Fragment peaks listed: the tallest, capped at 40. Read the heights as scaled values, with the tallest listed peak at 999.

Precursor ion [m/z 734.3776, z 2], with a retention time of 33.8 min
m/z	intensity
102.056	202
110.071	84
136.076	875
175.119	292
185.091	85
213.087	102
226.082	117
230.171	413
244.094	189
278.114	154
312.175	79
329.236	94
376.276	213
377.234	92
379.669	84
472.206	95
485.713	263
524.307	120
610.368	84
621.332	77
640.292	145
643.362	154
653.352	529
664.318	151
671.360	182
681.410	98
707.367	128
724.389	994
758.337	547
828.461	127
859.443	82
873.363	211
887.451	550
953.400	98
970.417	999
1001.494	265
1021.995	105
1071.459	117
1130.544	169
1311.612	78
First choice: [+229.1629]-VSVTPDFSAC[+57.0215]R (confidence 90%)
Precursor error: +1.1 ppm; Explained intensity: 12%; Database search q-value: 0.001; Residues whose order the peaks leave open: S2-V3, T4-D6, F7-C10
Peak annotations:
- 175.119: y1
- 230.171: cleaved tag
- 329.236: b1
- 640.292: y5
- 828.461: b6
- 953.400: y8
Apparently also in the isolation window: [+229.1629]-FFEAYNETPDGTQC[+57.0215]HR [z=3] - y2 312.175, y3 472.206, b2 524.307, y6 758.337, y7 873.363, y9 1071.459

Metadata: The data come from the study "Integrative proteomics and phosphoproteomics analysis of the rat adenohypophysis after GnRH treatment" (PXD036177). The sample originates from Rattus norvegicus. Experimental condition: material: adenohypophysis; multiplexed conditions: negative control and GnRH (gonadorelin) treated. The proteins were cleaved with trypsin. The spectra come from Q Exactive HF, and fragmentation was by HCD.